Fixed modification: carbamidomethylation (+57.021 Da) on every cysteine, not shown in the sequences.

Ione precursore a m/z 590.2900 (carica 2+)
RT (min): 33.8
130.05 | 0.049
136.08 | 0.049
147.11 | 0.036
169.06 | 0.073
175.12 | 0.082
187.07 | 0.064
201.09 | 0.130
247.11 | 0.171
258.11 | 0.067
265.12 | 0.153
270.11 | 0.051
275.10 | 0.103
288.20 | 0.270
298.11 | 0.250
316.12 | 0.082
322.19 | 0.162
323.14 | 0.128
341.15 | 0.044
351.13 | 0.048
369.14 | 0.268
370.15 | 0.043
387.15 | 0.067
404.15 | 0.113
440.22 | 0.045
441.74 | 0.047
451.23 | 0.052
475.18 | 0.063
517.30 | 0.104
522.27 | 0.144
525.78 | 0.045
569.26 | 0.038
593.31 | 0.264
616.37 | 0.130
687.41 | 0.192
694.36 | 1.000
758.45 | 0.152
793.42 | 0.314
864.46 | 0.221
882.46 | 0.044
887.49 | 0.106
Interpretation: EGEAVTAAEFR [99%]
Monoisotopic mass: 1178.5568 Da; Matched intensity: 60%; Bonds covered: 9 of 10; Taxon: Homo sapiens; Order taken from the database: E1-G2
Fragment ions: y6 (694.36), y7 (793.42), b4-H2O (369.14), y5 (593.31), b3-H2O (298.11), y8 (864.46), y2 (322.19), y4 (522.27), internal EA (201.09), y1 (175.12), b3 (316.12), b2-H2O (169.06), b4 (387.15), internal GEA (258.11), b2 (187.07), y3 (451.23), b6-H2O (569.26)

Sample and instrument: Derived from Homo sapiens. How were the ions fragmented? By HCD.